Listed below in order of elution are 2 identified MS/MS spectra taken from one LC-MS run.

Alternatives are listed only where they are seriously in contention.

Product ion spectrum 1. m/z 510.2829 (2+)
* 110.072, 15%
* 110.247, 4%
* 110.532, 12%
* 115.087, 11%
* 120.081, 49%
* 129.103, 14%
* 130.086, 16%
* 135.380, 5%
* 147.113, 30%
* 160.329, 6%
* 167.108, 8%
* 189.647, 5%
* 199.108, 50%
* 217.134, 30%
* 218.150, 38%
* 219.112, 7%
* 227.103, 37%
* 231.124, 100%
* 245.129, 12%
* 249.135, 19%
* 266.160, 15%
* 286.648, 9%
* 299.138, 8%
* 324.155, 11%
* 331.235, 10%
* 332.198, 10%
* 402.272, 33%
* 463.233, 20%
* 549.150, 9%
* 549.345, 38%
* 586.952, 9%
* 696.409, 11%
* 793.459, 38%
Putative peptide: PEPFFALAK
Match confidence: very high, 99%
Formula: C51H74N10O12; Calculated monoisotopic mass: 1018.5488 Da; Share of listed intensity explained: 66%; Observed mass: 1018.551 Da
What each peak is: 120.081 -> Imm-F, 129.103 -> y1-H2O, 130.086 -> y1-NH3, 147.113 -> y1, 199.108 -> a2, 217.134 -> internal PF-CO, 218.150 -> y2, 219.112 -> internal FA, 227.103 -> b2, 245.129 -> internal PF, 324.155 -> b3, 331.235 -> y3, 332.198 -> internal FAL, 402.272 -> y4, 463.233 -> internal PFFA, 549.345 -> y5, 696.409 -> y6, 793.459 -> y7

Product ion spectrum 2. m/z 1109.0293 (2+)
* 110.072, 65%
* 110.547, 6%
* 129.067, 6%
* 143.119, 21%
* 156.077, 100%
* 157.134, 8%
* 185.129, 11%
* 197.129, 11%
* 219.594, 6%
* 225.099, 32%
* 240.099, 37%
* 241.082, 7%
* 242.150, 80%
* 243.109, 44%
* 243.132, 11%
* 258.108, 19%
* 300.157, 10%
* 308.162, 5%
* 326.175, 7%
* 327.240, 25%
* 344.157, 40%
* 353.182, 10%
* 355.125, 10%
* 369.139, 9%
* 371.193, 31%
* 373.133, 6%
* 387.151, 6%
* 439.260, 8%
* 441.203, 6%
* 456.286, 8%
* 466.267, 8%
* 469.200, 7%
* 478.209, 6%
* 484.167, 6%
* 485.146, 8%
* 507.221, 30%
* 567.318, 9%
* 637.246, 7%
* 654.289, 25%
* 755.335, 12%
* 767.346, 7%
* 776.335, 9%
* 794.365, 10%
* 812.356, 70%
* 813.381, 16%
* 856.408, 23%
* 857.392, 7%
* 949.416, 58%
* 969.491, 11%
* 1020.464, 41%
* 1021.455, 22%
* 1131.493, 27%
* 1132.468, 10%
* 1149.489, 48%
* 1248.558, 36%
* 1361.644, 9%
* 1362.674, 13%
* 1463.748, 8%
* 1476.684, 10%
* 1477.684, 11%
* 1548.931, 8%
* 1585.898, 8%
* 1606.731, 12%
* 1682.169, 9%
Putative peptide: IAGLEQEDLVEAHGTFYTSH
Match confidence: very high, 98%
Formula: C98H145N25O34; Calculated monoisotopic mass: 2216.0386 Da; Share of listed intensity explained: 77%; Observed mass: 2216.044 Da
What each peak is: 110.072 -> Imm-H, 129.067 -> internal AG, 156.077 -> y1, 157.134 -> a2, 185.129 -> b2, 225.099 -> y2-H2O, 240.099 -> internal EQ-H2O, 242.150 -> b3, 243.109 -> y2, 243.132 -> internal LE, 258.108 -> internal EQ, 300.157 -> internal GLE, 344.157 -> y3, 353.182 -> internal LEQ-H2O, 355.125 -> internal QED-H2O, 369.139 -> internal EQE-H2O, 371.193 -> internal LEQ, 373.133 -> internal QED, 387.151 -> internal EQE, 466.267 -> b5-H2O, 507.221 -> y4, 654.289 -> y5, 755.335 -> y6, 794.365 -> y14-H2O++, 812.356 -> y7, 856.408 -> b8, 949.416 -> y8, 969.491 -> b9, 1020.464 -> y9, 1131.493 -> y10-H2O, 1149.489 -> y10, 1248.558 -> y11, 1361.644 -> y12, 1476.684 -> y13, 1477.684 -> y13 isotope

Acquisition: Sample from Homo sapiens. Peptide fragmentation: HCD.